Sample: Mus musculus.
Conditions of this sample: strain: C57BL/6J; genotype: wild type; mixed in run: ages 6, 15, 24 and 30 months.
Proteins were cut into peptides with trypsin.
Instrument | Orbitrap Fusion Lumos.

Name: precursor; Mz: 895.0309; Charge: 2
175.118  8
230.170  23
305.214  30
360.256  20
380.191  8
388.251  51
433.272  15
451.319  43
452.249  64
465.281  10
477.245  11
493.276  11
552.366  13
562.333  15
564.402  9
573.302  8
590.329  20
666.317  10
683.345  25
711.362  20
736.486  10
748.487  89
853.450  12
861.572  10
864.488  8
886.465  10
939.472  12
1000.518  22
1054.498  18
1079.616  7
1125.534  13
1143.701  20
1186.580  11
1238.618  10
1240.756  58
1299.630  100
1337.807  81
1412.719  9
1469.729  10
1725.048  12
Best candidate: (+304.21)-M(+15.99)PPPANLPSLK(+304.21)
Match confidence: 0.99
Modifications: a TMTpro tag on the N-terminus, oxidation on M1 and a TMTpro tag on K11 | Monoisotopic mass: 1788.0465 Da | Intensity explained: 49% | Observed mass: 1788.047 Da
Fragment annotation:
175.118  8 ?
230.170  23 ?
305.214  30 cleaved tag
360.256  20 ?
380.191  8 internal-PPAN
388.251  51 ?
433.272  15 ?
451.319  43 y1
452.249  64 b1
465.281  10 ?
477.245  11 internal-PPPAN
493.276  11 internal-PPANL
552.366  13 ?
562.333  15 ?
564.402  9 y2
573.302  8 ?
590.329  20 internal-PPPANL
666.317  10 ?
683.345  25 ?
711.362  20 ?
736.486  10 ?
748.487  89 y4
853.450  12 ?
861.572  10 y5
864.488  8 b6-CH4SO
886.465  10 ?
939.472  12 ?
1000.518  22 ?
1054.498  18 ?
1079.616  7 ?
1125.534  13 ?
1143.701  20 y8
1186.580  11 ?
1238.618  10 ?
1240.756  58 y9
1299.630  100 ?
1337.807  81 y10
1412.719  9 ?
1469.729  10 ?
1725.048  12 ?